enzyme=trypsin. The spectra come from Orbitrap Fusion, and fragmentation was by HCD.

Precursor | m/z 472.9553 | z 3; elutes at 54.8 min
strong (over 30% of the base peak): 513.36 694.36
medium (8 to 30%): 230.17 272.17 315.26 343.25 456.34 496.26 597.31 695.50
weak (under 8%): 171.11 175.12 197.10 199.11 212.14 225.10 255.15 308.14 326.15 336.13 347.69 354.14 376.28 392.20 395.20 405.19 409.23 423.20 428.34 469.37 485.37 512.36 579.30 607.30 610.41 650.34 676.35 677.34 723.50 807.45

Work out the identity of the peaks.
175.12 (y1 +R) | 272.17 (y2 +P) | 409.23 (y3 +H) | 496.26 (y4 +S) | 597.31 (y5 +T) | 694.36 (y6 +P) | 347.69 (y6++) | 807.45 (y7 +L) | 343.25 (b1 +[TMT6plex]-L) | 456.34 (b2 +I) | 513.36 (b3 +G) | 610.41 (b4 +P) | 723.50 (b5 +L) | 255.15 (y2-NH3) | 392.20 (y3-NH3) | 579.30 (y5-H2O) | 676.35 (y6-H2O) | 677.34 (y6-NH3) | 315.26 (a1) | 428.34 (a2) | 485.37 (a3) | 695.50 (a5) | 171.11 (int. IG) | 197.10 (int. SH-CO) | 199.11 (int. PT) | 225.10 (int. SH) | 308.14 (int. TSH-H2O) | 326.15 (int. TSH) | 423.20 (int. PTSH) | 230.17 (tag ion)

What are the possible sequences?
[TMT6plex]-LIGPLPTSHPR (0.99)